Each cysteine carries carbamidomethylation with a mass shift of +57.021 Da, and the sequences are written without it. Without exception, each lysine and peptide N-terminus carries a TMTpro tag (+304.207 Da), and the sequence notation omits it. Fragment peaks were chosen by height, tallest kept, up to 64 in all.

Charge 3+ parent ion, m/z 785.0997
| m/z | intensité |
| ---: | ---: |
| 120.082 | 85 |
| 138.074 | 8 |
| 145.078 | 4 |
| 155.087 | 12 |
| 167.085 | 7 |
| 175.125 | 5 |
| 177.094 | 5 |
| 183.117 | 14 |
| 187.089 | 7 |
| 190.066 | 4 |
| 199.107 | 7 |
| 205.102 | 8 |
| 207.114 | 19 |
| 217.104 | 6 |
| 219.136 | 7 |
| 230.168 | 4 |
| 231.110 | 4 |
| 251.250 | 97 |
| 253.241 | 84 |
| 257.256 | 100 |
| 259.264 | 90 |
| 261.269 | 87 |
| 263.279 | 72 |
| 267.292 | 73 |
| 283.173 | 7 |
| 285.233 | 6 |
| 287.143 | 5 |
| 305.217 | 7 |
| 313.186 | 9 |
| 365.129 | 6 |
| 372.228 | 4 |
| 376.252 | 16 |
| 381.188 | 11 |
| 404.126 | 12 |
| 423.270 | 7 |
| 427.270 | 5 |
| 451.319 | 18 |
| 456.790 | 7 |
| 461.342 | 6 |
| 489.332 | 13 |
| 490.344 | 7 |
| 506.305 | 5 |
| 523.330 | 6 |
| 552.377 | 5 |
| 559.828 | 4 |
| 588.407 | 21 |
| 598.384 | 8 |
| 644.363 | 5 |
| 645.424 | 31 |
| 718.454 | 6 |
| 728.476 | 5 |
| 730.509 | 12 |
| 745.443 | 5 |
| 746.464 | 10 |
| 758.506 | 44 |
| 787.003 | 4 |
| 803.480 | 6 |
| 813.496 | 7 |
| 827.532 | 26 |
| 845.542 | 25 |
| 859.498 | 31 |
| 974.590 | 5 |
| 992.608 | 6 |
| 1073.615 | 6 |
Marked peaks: 451.32 is y1 +K, 598.38 is y2 +F, 745.44 is y3 +F, 859.50 is y5 +GG, 376.25 is b1 +A, 489.33 is b2 +L, 588.41 is b3 +V, 645.42 is b4 +G, 758.51 is b5 +L, 845.54 is b6 +S, 992.61 is b7 +F, 827.53 is b6-H2O, 974.59 is b7-H2O, 461.34 is a2, 730.51 is a5, 365.13 is int FCG, 404.13 is int CGAD, 120.08 is imm(F)
Possible identities:
* ALVGLSFCGADVGGFFK (0.99)
Modified residues: only the fixed ones | Calculated mass: 2352.2797 Da | Share of listed intensity explained: 30% | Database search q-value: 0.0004

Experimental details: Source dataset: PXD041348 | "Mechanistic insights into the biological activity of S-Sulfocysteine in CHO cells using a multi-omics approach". Biological source: Cricetulus griseus. Proteolysis was carried out with trypsin. Instrument: timsTOF Pro.